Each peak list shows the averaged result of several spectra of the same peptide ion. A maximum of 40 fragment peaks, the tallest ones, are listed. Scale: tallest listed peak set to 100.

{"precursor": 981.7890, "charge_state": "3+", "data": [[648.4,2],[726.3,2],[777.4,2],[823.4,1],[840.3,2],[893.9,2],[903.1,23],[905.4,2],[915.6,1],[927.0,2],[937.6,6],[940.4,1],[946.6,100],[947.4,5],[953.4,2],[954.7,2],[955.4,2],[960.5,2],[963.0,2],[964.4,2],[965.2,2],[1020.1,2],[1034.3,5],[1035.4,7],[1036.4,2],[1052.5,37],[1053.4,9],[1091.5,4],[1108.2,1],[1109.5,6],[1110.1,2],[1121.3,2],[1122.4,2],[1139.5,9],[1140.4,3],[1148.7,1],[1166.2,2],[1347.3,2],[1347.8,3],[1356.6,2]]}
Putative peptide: ASEDPLLNLVSPLDC(cam)EVDAQEDDSVGR, probability 0.90
Chemical formula: C121H195N33O50S
Calculated monoisotopic mass: 2942.3451 Da
Share of listed intensity explained: 78%
Residues the ladder does not order: A1-L7, L9-V10, P12-V17, D18-A19, E21-V25, G26-R27
Peak labels: b7 at 726.3, y7 at 777.4, b8 at 840.3, y16²⁺ at 903.1, y8 at 905.4, b17²⁺ at 927.0, y17²⁺ at 946.6, b10-NH3 at 1035.4, b10-NH3 iso1 at 1036.4, b10 or y19²⁺ at 1052.5, y10 at 1091.5, y20²⁺ at 1109.5, b11 at 1139.5, b11 iso1 at 1140.4, b25-H2O²⁺ at 1347.8, b25²⁺ at 1356.6

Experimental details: Origin (species): Rattus norvegicus. Fragmented using CID. Expect fragment mass errors of up to 0.5 m/z.